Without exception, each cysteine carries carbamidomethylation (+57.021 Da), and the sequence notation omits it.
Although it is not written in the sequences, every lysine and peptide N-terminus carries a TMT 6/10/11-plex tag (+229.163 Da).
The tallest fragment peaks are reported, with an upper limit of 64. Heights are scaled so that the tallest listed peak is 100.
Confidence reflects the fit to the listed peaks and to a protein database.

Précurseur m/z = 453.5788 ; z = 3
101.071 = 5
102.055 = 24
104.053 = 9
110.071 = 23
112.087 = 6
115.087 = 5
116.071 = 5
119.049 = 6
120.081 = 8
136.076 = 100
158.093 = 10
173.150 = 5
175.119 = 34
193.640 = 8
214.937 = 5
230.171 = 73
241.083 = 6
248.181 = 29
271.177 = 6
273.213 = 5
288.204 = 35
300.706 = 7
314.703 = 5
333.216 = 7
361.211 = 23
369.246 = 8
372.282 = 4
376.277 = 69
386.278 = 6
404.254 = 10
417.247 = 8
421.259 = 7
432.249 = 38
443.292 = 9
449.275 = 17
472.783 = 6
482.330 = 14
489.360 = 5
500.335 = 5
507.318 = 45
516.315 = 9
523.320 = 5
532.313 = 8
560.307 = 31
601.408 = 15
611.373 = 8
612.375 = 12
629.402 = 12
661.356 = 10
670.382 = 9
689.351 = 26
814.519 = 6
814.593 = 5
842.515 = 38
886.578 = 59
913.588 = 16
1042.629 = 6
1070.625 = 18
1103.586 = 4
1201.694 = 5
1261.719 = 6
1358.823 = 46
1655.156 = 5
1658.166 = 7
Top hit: MAQEYMK
Probability: 99%
PTMs: only the fixed ones
Theoretical neutral mass: 1357.7140 Da
Precursor error: +0.4 ppm
Cleavages seen: 6 of 6
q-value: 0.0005
Protein match: Mitogen-activated protein kinase kinase kinase 7 (MAP3K7, O43318)
Organism: Homo sapiens
Observed mass: 1357.715 Da
Assignments:
376.277 → y1
507.318 → y2
670.382 → y3
361.211 → b1
432.249 → b2
560.307 → b3
689.351 → b4
333.216 → a1
404.254 → a2
532.313 → a3
661.356 → a4
101.071 → immonium Q
102.055 → immonium E
104.053 → immonium M
136.076 → immonium Y
230.171 → tag ion

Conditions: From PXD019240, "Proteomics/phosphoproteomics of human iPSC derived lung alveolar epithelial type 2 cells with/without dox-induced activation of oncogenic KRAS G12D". The sample was taken from Homo sapiens. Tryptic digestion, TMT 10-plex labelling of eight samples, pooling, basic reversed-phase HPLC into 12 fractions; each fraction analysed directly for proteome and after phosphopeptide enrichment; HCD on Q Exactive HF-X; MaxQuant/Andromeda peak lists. Conditions of this sample: strain: iPSC line with NKX2-1 GFP and SFTPC tdTomato reporters; material: iPSC-derived alveolar epithelial type 2 cells; genotype: doxycycline-inducible KRAS G12D in AAVS1; extract: whole proteome; tmt mix: doxycycline vs vehicle. Digested with trypsin. Analysis was carried out on Q Exactive HF-X. These are deconvoluted peaks, so an ion of higher charge, the precursor included, can appear at its 1+ m/z.